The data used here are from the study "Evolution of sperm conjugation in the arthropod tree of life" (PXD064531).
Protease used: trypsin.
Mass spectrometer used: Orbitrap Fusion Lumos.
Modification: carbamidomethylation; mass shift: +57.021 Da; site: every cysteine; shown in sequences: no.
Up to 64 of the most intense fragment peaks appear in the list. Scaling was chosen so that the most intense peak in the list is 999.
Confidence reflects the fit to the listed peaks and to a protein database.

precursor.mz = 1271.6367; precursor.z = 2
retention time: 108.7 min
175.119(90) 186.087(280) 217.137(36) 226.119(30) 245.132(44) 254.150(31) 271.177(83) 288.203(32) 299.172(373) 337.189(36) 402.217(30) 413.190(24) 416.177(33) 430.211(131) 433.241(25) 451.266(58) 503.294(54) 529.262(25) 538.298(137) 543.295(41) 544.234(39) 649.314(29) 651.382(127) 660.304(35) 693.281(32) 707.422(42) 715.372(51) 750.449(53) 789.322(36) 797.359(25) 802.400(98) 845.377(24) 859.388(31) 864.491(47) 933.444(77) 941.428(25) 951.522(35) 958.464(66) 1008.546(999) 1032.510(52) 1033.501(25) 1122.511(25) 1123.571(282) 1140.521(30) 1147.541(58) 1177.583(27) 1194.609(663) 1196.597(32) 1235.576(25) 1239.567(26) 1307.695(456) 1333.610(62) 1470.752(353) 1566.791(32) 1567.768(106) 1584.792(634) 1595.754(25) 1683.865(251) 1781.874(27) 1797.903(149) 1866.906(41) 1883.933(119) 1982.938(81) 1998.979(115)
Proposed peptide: ANIMIDSNVNYIADGSNVLSYIR, probability 99%
Elemental formula: C110H176N30O37S | Matched intensity: 80% | Backbone bonds with an ion: 20 of 22 | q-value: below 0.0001 | Source protein: PLAT domain-containing protein (g.19233, A0A1B6GEY0) | Location: 287-309 | Precursor neutral mass: 2541.259 Da | Order taken from the database: A1-N2, D6-S7
Peaks accounted for: 175.119: y1, 186.087: b2, 217.137: IM-CO internal, 245.132: IM internal, 271.177: a3, 288.203: y2, 299.172: b3, 402.217: a4, 416.177: DSNV internal, 430.211: b4, 451.266: y3, 538.298: y4, 543.295: b5, 651.382: y5, 750.449: y6, 864.491: y7, 951.522: y8, 958.464: b9, 1008.546: y9, 1123.571: y10, 1177.583: y11-NH3, 1194.609: y11, 1235.576: b11, 1307.695: y12, 1470.752: y13, 1566.791: y14-H2O, 1567.768: y14-NH3, 1584.792: y14, 1683.865: y15, 1797.903: y16, 1982.938: y18-NH3